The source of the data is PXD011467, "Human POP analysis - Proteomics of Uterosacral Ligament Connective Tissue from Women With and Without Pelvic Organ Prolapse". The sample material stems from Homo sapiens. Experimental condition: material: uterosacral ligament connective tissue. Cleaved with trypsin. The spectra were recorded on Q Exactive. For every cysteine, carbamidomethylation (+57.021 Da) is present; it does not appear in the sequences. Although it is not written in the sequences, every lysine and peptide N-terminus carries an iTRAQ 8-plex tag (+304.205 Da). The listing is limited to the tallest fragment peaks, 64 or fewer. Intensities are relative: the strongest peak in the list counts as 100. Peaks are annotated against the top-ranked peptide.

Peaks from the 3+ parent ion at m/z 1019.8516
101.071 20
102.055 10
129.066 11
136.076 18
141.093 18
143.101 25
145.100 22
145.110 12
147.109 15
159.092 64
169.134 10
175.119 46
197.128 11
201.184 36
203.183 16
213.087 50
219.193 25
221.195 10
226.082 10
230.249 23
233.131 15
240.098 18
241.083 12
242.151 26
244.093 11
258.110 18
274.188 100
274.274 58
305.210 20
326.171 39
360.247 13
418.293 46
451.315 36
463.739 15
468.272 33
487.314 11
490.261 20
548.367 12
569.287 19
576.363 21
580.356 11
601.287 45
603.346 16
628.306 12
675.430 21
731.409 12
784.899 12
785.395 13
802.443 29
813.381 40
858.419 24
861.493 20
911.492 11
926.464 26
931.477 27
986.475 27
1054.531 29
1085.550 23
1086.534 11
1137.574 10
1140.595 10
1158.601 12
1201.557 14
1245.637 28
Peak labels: 175.119 y1 | 274.188 y2 | 490.261 y4 | 603.346 y5 | 731.409 y6 | 802.443 y7 | 931.477 y8 | 1158.601 y10 | 1245.637 y11 | 468.272 b1 | 628.306 b2 | 813.381 b4 | 926.464 b5 | 1054.531 b6 | 1201.557 b7 | 1140.595 y10-H2O | 785.395 a4 | 101.071 Q immonium | 102.055 E immonium | 136.076 Y immonium | 305.210 whole tag
Putative peptide: YCGQLQM[Oxidation]IQEQISNLEAQITDVR
Match confidence: 99%
Formula: C122[13C]7H213N36[15N]O44S2 | Theoretical neutral mass: 3056.5214 Da | Precursor mass error: +3.8 ppm | Bonds covered: 15 of 22 | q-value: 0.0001 | Protein match: Keratin, type I cytoskeletal 9 (KRT9, P35527) | Position in protein: 405-427 | Organism: Homo sapiens